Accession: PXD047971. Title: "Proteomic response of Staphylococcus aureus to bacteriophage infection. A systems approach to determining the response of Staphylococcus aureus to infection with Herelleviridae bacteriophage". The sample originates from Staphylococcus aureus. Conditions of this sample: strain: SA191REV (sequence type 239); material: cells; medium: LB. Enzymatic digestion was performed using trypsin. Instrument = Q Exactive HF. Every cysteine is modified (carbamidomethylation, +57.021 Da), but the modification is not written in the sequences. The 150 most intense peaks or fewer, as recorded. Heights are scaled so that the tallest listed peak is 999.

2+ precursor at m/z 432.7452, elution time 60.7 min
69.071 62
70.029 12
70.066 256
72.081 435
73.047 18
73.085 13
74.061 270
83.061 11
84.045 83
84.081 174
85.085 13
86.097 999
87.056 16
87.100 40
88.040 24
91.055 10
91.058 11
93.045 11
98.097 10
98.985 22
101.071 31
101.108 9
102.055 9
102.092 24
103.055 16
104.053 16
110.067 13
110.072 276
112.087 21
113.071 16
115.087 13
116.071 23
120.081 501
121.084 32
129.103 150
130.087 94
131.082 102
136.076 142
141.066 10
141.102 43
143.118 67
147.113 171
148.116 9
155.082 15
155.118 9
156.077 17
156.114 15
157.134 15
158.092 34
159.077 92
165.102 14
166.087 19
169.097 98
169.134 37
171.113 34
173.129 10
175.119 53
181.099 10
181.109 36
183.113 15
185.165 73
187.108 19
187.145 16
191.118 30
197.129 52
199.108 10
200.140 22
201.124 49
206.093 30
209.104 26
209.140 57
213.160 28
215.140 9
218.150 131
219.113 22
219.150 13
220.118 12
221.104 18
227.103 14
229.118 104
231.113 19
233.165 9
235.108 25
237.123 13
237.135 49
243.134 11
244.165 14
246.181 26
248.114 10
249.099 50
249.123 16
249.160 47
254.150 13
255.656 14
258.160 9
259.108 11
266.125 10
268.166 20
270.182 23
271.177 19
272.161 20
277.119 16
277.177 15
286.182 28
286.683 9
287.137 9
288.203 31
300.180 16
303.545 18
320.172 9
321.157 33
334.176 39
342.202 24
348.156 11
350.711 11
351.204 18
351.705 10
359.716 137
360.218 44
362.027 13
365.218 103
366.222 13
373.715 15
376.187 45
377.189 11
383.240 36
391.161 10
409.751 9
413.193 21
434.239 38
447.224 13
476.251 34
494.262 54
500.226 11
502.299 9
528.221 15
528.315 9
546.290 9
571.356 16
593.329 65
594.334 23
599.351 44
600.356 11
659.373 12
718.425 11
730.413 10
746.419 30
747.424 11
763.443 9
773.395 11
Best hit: TGIVEFAK (secure)
Modifications: none
Explained intensity: 60%
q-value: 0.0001
Protein: Bifunctional purine biosynthesis protein PurH (purH, P67543)
Species: Staphylococcus aureus
Neutral mass: 863.476 Da
Order not fixed by the main ion series: T1-G2
Peaks accounted for: immonium V at 72.081, immonium V isotope at 73.085, a1 at 74.061, immonium E-H2O at 84.045, immonium K-NH3 at 84.081, immonium K-NH3 isotope at 85.085, immonium L/I at 86.097, immonium L/I isotope at 87.100, immonium K at 101.108, immonium E at 102.055, immonium F at 120.081, immonium F isotope at 121.084, y1-H2O at 129.103, y1-NH3 at 130.087, a2 at 131.082, b2-H2O at 141.066, int. GI-CO at 143.118, y1 at 147.113, y1 isotope at 148.116, b2 at 159.077, int. GI at 171.113, int. IV-CO at 185.165, int. FA-CO at 191.118, y2-H2O at 200.140, y2-NH3 at 201.124, int. IV at 213.160, y2 at 218.150, int. FA at 219.113, int. VE at 229.118, a3 at 244.165, int. EF-CO at 249.123, b3-H2O at 254.150, int. EF-H2O at 259.108, int. GIV at 270.182, b3 at 272.161, int. EF at 277.119, int. IVE at 342.202, int. EFA at 348.156, y3 at 365.218, y3 isotope at 366.222, int. VEF at 376.187, int. VEF isotope at 377.189, int. VEFA at 447.224, y4-H2O at 476.251, y4 at 494.262, y5 at 593.329, y5 isotope at 594.334